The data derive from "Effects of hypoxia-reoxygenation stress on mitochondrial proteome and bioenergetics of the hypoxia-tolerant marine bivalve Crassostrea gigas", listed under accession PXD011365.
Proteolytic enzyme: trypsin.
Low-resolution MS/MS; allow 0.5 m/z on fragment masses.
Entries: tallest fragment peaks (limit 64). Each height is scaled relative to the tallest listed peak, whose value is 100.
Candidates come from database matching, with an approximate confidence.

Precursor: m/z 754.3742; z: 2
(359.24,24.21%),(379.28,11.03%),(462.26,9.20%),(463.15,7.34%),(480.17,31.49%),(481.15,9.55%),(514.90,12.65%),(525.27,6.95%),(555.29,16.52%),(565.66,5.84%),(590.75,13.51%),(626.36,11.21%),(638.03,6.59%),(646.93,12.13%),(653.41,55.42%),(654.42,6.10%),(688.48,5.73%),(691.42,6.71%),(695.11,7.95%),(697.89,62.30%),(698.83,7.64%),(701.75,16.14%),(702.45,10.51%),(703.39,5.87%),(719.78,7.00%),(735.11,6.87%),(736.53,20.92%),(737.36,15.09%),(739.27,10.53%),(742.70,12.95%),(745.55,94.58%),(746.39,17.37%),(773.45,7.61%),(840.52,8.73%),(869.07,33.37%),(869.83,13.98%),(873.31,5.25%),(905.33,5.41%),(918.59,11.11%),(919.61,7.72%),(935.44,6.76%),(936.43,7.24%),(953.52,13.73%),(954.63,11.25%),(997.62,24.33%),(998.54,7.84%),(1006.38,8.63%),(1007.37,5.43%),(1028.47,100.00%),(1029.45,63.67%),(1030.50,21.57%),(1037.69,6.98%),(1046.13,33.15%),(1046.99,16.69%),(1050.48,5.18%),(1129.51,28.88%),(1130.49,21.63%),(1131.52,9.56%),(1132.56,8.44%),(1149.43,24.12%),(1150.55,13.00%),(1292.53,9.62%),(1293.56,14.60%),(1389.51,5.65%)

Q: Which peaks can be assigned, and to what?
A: y_3+ = 359.24, b_3+ = 379.28, b_4-H2O+ = 462.26, b_4+ = 480.17, b_4+ isotope = 481.15, y_10++ = 514.90, y_5+ = 555.29, y_6+ = 626.36, y_12++ = 646.93, y_13-H2O++ = 688.48, prec-H2O++ = 745.55, y_7+ = 773.45, b_9-H2O+ = 935.44, b_9-NH3+ = 936.43, b_9+ = 953.52, y_10+ = 1028.47, y_10+ isotope = 1029.45, b_10+ = 1050.48, y_11+ = 1129.51, y_11+ isotope = 1130.49, b_11+ = 1149.43, b_11+ isotope = 1150.55, y_12+ = 1292.53

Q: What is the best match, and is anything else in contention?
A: {"NTYTPGTFAPVPDK": "99%"}

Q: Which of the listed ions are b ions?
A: b3, b4, b9, b10 and b11.

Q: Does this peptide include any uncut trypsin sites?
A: None.

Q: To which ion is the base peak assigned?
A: The m/z 1028.47 peak is y_10+, meaning the last 10 residues (PGTFAPVPDK), charge 1+.